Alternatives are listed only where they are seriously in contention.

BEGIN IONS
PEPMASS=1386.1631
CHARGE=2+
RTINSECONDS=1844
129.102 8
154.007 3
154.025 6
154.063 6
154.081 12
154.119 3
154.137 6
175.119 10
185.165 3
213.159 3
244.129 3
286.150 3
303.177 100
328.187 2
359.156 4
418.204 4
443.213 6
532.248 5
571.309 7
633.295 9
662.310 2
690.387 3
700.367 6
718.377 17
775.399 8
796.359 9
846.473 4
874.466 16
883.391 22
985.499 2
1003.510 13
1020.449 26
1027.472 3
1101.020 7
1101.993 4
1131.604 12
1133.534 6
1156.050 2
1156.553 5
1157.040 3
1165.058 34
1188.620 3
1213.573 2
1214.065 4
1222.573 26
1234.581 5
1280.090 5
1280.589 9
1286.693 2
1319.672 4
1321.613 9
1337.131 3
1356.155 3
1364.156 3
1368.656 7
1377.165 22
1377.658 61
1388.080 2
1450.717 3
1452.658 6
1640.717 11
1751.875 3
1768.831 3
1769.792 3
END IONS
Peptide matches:
1) VLDDKFGVEKGMMSTIHSYTNDQR - very high, 99%
Modifications: none
Monoisotopic mass: 2770.3054 Da
Backbone bonds with an ion: 22 of 23
Protein match: Glyceraldehyde-3-phosphate dehydrogenase (Amuc_1417, B2UKW7)
Protein positions: 162-185
Protein's organism: Akkermansia muciniphila
Peak assignments: 303.177 = y2 | 1377.658 = p-NH3 2+ | 1165.058 = y20 2+ | 1222.573 = y21 2+ | 1020.449 = y8 | 1377.165 = p-H2O 2+ | 883.391 = y7 | 718.377 = b6 | 874.466 = b8 | 1003.510 = b9 | 1131.604 = b10 | 1640.717 = y14 | 175.119 = y1 | 1321.613 = y11 | 796.359 = y6 | 633.295 = y5 | 1280.589 = y22 2+ isotope | 775.399 = b7 | 1101.020 = y19 2+ | 571.309 = b5 | 700.367 = b6-H2O | 1133.534 = y9 | 1452.658 = y12 | 443.213 = b4 | 1234.581 = y10 | 1156.553 = y20-NH3 2+ | 1280.090 = y22 2+ | 532.248 = y4 | 1214.065 = y21-NH3 2+ | 1319.672 = b12 | 359.156 = DDK internal | 418.204 = y3 | 846.473 = a8 | 1450.717 = b13 | 1188.620 = b11 | 244.129 = DK internal | 286.150 = y2-NH3 | 213.159 = b2 | 1027.472 = y18 2+ | 1751.875 = b16 | 185.165 = a2 | 690.387 = a6 | 328.187 = b3 | 1213.573 = y21-H2O 2+ | 985.499 = b9-H2O | 1156.050 = y20-H2O 2+

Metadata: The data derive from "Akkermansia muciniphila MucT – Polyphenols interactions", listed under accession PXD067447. Organism of origin: Akkermansia muciniphila ATCC BAA-835. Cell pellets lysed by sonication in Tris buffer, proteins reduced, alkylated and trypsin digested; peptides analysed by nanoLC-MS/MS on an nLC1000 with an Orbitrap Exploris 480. The sample: strain: MucT (ATCC BAA-835); material: cells; medium: basal medium; treatment: vehicle control; time: 12 h. The sample was digested using trypsin. Instrument: Orbitrap Exploris 480 (fragmentation by HCD).